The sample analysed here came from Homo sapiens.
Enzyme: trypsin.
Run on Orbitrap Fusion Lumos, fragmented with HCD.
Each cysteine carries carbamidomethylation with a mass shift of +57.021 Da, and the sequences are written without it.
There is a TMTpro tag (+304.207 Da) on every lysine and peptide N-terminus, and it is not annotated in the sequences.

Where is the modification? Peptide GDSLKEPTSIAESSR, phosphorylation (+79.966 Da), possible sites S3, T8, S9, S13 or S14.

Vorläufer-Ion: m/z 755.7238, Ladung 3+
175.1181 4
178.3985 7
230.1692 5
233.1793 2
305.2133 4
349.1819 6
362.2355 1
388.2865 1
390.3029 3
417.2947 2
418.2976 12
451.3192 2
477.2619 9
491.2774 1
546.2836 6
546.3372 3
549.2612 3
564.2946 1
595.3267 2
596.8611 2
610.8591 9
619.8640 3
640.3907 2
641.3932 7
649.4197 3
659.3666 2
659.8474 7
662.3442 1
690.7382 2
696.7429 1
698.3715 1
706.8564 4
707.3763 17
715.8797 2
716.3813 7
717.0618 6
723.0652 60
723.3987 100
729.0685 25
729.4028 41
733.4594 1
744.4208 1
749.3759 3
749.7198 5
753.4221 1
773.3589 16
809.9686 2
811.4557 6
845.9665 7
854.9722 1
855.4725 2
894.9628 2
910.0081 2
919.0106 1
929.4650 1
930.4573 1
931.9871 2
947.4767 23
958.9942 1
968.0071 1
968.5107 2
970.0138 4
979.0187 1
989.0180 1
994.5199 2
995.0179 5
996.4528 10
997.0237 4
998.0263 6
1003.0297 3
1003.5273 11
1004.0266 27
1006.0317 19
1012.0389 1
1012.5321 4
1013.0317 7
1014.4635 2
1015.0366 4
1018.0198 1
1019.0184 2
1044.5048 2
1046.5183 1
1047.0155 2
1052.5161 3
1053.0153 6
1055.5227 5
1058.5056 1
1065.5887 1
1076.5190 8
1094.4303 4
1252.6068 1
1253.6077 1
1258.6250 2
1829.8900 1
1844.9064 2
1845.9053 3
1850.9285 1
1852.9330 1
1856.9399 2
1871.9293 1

There is a fit between b6++ at 659.8474, y9 at 947.4767 and y10 at 1076.5190 and S3, and none between b6++ at 659.8474, y9 at 947.4767 and y10 at 1076.5190 and T8. b6++ at 659.8474, y9 at 947.4767 and y10 at 1076.5190 can be matched with the modification on S3, but not with it on S9. Localization to S3 is in line with b6++ at 659.8474, y9 at 947.4767 and y10 at 1076.5190; localization to S13 is not. The modified site is S3, giving GDS[Phospho]LKEPTSIAESSR.

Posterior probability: 99%
Matched peaks: y1 at 175.1181 | y3 at 349.1819 | y5 at 549.2612 | y6 at 662.3442 | y7 at 749.3759 | y9 at 947.4767 | y10 at 1076.5190 | y12++ at 811.4557 | y13++ at 894.9628 | b1 at 362.2355 | b2 at 477.2619 | b5++ at 595.3267 | b6++ at 659.8474 | b12++ at 958.9942 | y9-H2O at 929.4650 | y9-NH3 at 930.4573 | y10-H2O at 1058.5056 | y13-H3PO4++ at 845.9665 | b3-H3PO4 at 546.2836 | b4-H3PO4 at 659.3666 | b5-H3PO4++ at 546.3372 | b6-H3PO4++ at 610.8591 | b9-H3PO4++ at 753.4221 | b10-H3PO4++ at 809.9686 | b12-H3PO4++ at 910.0081 | precursor-H3PO4+++ at 723.0652 | precursor-H2O+++ at 749.7198 | tag ion at 305.2133 | precursor-H3PO4+++ 13C at 723.3987